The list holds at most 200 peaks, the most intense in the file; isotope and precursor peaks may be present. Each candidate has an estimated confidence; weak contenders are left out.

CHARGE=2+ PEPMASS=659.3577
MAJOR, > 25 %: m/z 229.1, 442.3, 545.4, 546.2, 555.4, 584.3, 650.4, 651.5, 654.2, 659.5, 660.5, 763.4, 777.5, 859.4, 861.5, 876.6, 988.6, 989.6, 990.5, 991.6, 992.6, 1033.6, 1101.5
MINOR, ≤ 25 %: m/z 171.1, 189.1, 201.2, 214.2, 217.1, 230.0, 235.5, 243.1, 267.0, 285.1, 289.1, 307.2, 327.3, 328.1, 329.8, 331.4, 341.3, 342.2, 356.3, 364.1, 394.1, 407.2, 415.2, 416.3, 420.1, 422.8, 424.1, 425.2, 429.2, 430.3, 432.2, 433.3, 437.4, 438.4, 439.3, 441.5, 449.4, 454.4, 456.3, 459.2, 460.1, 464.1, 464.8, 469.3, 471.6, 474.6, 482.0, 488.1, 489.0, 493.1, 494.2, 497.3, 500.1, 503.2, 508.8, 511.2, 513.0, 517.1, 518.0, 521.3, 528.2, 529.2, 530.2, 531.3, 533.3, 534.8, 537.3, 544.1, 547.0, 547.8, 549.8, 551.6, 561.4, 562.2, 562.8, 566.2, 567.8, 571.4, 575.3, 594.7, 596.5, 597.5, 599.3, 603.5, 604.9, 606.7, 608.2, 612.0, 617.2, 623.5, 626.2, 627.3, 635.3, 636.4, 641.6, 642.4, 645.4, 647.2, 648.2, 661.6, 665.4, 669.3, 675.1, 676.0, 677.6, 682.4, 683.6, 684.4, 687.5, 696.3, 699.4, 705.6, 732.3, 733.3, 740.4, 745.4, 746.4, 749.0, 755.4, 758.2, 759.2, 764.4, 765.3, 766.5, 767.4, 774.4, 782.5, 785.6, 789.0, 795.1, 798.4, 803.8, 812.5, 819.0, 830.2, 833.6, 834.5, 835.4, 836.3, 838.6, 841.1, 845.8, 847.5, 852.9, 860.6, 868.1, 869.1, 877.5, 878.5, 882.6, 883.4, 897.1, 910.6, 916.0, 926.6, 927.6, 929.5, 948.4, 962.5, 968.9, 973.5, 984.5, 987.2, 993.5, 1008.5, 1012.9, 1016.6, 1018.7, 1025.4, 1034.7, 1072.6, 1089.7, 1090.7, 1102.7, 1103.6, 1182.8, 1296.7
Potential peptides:
#1 DIVNLQVEM[+15.9949]IK - 0.99
Calculated mass: 1316.7010 Da
Mass error: -0.1 ppm
Matched intensity: 20%
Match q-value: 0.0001
Measured neutral mass: 1316.701 Da
Explained peaks: a2 = 201.2 | b2 = 229.1 | y3 = 407.2 | b4-H2O = 424.1 | b4-NH3 = 425.2 | b4 = 442.3 | y9^2 = 545.4 | b5 = 555.4 | y5 = 635.3 | prec-H2O^2 = 650.4 | b6-H2O = 665.4 | y6 = 763.4 | y6 M+1 = 764.4 | b7 = 782.5 | y7 = 876.6 | y7 M+1 = 877.5 | y8 = 990.5 | y8 M+1 = 991.6 | y9 = 1089.7 | y9 M+1 = 1090.7

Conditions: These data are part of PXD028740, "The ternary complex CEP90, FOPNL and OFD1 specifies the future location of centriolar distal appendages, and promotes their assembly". Species sampled: Homo sapiens. Sample conditions: strain: HEK293 Flp-In T-REx; material: centrosome-nucleus complexes; extract: streptavidin pull-down (BioID). Protease used: trypsin. MS/MS on Orbitrap Fusion, fragmentation by CID. MS2 resolution: low (0.5 m/z tolerance).